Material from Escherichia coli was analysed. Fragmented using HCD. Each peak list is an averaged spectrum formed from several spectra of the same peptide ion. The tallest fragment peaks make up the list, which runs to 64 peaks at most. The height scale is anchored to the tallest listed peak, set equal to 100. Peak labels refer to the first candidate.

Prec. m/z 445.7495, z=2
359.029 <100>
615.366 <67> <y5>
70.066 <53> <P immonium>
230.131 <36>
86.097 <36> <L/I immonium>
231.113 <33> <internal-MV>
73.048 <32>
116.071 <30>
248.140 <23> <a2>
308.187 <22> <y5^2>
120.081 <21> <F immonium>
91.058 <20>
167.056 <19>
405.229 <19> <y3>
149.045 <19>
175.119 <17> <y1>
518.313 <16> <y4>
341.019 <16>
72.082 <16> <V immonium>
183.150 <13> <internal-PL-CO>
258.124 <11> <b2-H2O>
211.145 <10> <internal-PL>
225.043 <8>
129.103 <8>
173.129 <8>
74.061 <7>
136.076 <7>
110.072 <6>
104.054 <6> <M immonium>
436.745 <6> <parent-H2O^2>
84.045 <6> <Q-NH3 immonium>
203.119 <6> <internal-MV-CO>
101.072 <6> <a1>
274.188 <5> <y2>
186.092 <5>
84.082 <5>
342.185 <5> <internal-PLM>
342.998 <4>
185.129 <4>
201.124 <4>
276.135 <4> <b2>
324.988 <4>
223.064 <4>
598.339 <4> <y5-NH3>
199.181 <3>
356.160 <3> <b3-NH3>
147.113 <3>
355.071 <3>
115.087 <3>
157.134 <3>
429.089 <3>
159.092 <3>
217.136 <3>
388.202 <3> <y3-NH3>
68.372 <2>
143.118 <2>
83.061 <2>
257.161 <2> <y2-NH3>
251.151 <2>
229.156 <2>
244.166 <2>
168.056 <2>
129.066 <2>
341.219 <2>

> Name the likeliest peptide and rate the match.
QFPLMVR
P(correct): 99%